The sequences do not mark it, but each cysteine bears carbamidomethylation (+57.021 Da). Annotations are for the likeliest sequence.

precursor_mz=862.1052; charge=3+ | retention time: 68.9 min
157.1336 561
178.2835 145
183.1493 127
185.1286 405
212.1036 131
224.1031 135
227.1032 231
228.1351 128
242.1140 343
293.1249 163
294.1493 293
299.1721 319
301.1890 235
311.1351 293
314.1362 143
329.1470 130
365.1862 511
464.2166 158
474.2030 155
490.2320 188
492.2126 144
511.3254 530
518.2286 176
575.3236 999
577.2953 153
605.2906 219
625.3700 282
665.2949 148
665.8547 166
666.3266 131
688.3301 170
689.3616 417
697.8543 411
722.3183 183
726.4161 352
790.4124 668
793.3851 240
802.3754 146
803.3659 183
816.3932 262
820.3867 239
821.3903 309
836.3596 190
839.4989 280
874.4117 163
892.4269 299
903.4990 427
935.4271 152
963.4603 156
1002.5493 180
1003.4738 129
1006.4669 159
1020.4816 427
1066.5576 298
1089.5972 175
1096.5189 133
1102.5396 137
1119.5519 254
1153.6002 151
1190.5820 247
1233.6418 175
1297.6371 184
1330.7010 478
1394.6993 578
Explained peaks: 294.1493 y2 +M(ox)K, 365.1862 y3 +A, 575.3236 y5 +PI, 689.3616 y6 +N, 790.4124 y7 +T, 903.4990 y8 +L, 1066.5576 y9 +Y, 1153.6002 y10 +S, 577.2953 y10^2, 1297.6371 y12 +GS, 1394.6993 y13 +P, 697.8543 y13^2, 185.1286 b2 +AI, 299.1721 b3 +N, 816.3932 b8, 963.4603 b9 +F, 1020.4816 b10 +G, 1119.5519 b11 +V, 1190.5820 b12 +A, 301.1890 y3-CH4SO, 511.3254 y5-CH4SO, 625.3700 y6-CH4SO, 726.4161 y7-CH4SO, 839.4989 y8-CH4SO, 1089.5972 y10-CH4SO, 1330.7010 y13-CH4SO, 665.8547 y13-CH4SO^2, 157.1336 a2, 212.1036 NP internal, 224.1031 PGS-H2O internal, 227.1032 PE internal, 228.1351 IN internal, 242.1140 PGS internal, 314.1362 PES internal, 329.1470 PGSS internal, 492.2126 PGSSY internal, 518.2286 PESGF internal, 605.2906 PGSSYL internal, 665.2949 PESGFF internal
Match: AINPESGFFGVAPGSSYLTNPIAM(ox)K - 90%
Formula: C117H178N28O36S
Matched intensity: 73%

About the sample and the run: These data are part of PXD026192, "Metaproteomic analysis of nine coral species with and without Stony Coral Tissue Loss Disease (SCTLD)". The sample: organism: Diploria labyrinthiformis; material: coral nubbin (tissue with skeleton). Protease: trypsin. The instrument was Orbitrap Fusion Lumos.